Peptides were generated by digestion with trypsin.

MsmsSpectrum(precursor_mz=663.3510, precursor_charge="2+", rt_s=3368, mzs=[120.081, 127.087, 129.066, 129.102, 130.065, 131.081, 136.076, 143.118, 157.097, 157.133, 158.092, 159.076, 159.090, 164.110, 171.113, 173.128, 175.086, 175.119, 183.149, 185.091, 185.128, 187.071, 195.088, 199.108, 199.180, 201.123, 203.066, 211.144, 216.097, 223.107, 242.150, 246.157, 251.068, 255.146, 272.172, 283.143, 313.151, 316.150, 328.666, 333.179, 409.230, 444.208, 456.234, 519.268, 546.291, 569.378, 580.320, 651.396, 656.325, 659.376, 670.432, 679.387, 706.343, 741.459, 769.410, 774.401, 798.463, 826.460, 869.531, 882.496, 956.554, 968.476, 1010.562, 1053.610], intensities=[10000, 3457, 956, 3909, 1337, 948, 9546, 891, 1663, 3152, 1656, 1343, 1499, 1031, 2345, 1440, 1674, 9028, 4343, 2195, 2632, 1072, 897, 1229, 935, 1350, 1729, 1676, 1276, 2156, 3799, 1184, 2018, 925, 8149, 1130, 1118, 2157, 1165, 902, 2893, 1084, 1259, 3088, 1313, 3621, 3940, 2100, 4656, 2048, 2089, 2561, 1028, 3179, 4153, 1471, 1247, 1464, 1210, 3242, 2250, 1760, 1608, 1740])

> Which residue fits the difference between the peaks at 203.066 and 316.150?
Difference 113.084, in line with leucine or isoleucine (L/I) (residue mass 113.084).

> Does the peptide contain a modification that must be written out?
Modifications to report: none.

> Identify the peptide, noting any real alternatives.
1. SDLQLLHGTWR	very strong, 99%

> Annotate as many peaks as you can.
158.09 [y1-17], 159.09 [immonium W], 175.12 [y1], 203.07 [b2], 316.15 [b3], 328.67 [y5^2+], 444.21 [b4], 519.27 [y4], 656.33 [y5], 769.41 [y6], 882.50 [y7]